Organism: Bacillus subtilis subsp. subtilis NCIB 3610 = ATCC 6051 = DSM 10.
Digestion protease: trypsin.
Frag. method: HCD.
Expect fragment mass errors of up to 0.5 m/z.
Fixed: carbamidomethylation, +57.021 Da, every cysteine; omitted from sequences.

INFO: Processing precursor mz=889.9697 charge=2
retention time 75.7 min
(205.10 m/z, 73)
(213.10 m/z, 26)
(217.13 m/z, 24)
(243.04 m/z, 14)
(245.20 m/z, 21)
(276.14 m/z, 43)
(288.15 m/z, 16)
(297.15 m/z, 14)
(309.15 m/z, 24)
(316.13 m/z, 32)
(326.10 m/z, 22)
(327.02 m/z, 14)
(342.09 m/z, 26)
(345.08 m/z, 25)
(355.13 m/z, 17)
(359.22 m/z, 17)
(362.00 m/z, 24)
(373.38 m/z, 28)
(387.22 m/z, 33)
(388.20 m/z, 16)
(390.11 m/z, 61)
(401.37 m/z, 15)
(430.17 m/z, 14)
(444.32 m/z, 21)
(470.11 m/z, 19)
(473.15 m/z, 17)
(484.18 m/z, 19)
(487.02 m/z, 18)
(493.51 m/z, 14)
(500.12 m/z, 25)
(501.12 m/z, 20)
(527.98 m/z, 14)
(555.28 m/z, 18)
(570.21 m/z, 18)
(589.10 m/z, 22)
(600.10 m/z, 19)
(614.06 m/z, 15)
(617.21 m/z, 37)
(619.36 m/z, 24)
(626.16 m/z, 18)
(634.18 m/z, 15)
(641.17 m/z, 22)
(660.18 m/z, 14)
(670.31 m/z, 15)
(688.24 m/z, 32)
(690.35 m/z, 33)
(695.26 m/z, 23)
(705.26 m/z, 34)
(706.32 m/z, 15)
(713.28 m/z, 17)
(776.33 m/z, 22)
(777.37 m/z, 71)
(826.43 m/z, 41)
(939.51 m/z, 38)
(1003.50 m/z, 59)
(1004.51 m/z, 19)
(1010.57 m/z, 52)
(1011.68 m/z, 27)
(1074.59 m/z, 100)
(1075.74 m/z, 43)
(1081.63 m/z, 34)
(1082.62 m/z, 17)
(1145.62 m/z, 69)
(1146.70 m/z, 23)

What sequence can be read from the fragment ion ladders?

The precursor sits at m/z 889.9697 with charge 2+, so the neutral mass is 1777.925 Da.

y series, read from the C-terminus, starting from water plus a proton (19.018):
y2 288.15: +269.13 = possibly L/I + R
y3 401.37: +113.22 = L/I
y5 619.36: +217.99 = possibly A + F, or A + M(+15.99), or M + S
y6 690.35: +70.99 = A
y7 777.37: +87.02 = S
y9 1003.50: +226.13 = possibly E + P, or L/I + L/I
y10 1074.59: +71.09 = A
y11 1145.62: +71.03 = A
From the final y ion to the whole peptide (MH+): 633.31 = an unread stretch

Reading from the N-terminal end, the b series starts at a proton (1.007):
b2 205.10: +204.09 = possibly F + G, or G + M(+15.99)
b3 276.14: +71.04 = A
b4 390.11: +113.97 = N
b5 487.02: +96.91 = P
b6 634.18: +147.16 = F
b7 705.26: +71.08 = A
b8 776.33: +71.07 = A

Together the steps give [204.09]ANPFAA[226.13]SA[217.99]L[269.13], with each open stretch written as its mass. L is written for L/I.

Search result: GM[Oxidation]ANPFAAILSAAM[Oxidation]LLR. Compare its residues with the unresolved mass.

204.09 = GM[Oxidation] (calculated 204.057)
226.13 = IL (calculated 226.168)
217.99 = AM[Oxidation] (calculated 218.073)
269.13 = LR (calculated 269.185)
Its calculated mass is 1777.922 Da, and the precursor gives 1777.925.

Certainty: very strong, 99%
Ions assigned: 1074.59 is y10; 205.10 is b2; 777.37 is y7; 1145.62 is y11; 390.11 is b4; 1003.50 is y9; 1075.74 is y10 13C; 276.14 is b3; 617.21 is b6-NH3; 705.26 is b7; 690.35 is y6; 688.24 is b7-NH3; 619.36 is y5; 1146.70 is y11 13C; 776.33 is b8; 470.11 is b5-NH3; 1004.51 is y9 13C; 487.02 is b5; 288.15 is y2; 706.32 is b7 13C; 634.18 is b6; 401.37 is y3